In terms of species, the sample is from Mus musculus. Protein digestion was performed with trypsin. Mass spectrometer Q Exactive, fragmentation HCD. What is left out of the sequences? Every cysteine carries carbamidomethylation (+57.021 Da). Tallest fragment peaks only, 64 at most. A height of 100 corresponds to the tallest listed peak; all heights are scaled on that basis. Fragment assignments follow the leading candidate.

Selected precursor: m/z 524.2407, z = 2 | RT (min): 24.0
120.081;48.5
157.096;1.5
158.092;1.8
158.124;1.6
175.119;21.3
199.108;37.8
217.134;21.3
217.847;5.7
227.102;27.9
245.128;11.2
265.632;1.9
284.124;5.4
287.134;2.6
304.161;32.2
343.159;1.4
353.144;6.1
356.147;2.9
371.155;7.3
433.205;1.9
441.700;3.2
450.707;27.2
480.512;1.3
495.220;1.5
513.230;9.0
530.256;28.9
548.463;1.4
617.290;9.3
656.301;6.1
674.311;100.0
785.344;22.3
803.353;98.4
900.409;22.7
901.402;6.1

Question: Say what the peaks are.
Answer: 175.119 y1 | 304.161 y2 | 433.205 y3 | 530.256 y4 | 265.632 y4++ | 617.290 y5 | 674.311 y6 | 803.353 y7 | 900.409 y8 | 450.707 y8++ | 245.128 b2 | 158.092 y1-NH3 | 287.134 y2-NH3 | 513.230 y4-NH3 | 656.301 y6-H2O | 785.344 y7-H2O | 441.700 y8-H2O++ | 217.134 a2 | 199.108 int. PE-CO | 227.102 int. PE | 284.124 int. PEG | 356.147 int. PEE | 371.155 int. PEGS | 120.081 Imm-F

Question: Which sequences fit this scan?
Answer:
1. FPEGSPEER | 0.99

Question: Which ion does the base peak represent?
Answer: The ion at m/z 674.311 is y6, corresponding to the last 6 residues (GSPEER), charge 1+.

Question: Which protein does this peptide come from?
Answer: Protein-glutamine gamma-glutamyltransferase 4 (Tgm4, Q8BZH1), residues 427 to 435.